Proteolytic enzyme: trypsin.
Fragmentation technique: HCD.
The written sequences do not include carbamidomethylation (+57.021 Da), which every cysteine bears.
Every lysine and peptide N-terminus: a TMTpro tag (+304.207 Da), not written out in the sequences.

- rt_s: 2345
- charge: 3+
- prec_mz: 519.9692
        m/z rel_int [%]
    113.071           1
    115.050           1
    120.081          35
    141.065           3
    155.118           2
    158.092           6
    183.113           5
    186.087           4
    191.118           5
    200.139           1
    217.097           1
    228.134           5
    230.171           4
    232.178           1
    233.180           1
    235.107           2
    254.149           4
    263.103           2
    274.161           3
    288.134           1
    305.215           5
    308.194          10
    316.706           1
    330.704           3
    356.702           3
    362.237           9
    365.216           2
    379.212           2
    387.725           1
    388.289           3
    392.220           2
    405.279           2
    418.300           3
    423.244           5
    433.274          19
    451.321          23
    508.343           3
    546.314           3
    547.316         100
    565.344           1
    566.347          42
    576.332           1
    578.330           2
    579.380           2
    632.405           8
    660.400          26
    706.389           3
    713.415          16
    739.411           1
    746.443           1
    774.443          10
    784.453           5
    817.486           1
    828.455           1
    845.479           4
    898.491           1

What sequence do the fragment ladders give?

Precursor (3+) at m/z 519.9692: neutral mass 1556.886 Da.

We read the y series from the C-terminus, starting from water plus a proton (19.018):
y1 451.321: +432.303 = K(+304.21)
y2 566.347: +115.026 = D
y3 713.415: +147.068 = F
y4 784.453: +71.038 = A
y5 898.491: +114.038 = N
Gap between the last y ion and the whole peptide (MH+): 659.40 = an unread stretch

Stepping through the b ions from the N-terminus, beginning from a proton (1.007):
b1 362.237: +361.230 = G with the terminal +304.21
b2 433.274: +71.037 = A
b3 547.316: +114.042 = N
b4 660.400: +113.084 = L/I
b5 774.443: +114.043 = N
b6 845.479: +71.036 = A
Difference between MH+ less water and the last b ion: 694.40 = an unread stretch

The peptide that matches is GANINAFDK, with a calculated mass of 1556.881 Da. The steps do not tell L from I, so the letters chosen there are not shown by the ladders.

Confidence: 99%
Fragment annotation: 451.321 -> y1 | 566.347 -> y2 | 713.415 -> y3 | 784.453 -> y4 | 898.491 -> y5 | 362.237 -> b1 | 433.274 -> b2 | 547.316 -> b3 | 660.400 -> b4 | 774.443 -> b5 | 845.479 -> b6 | 828.455 -> b6-NH3 | 405.279 -> a2 | 632.405 -> a4 | 746.443 -> a5 | 817.486 -> a6 | 158.092 -> int AN-CO | 186.087 -> int AN | 200.139 -> int NI-CO | 228.134 -> int NI | 235.107 -> int FD-CO | 263.103 -> int FD | 120.081 -> F immonium | 305.215 -> tag ion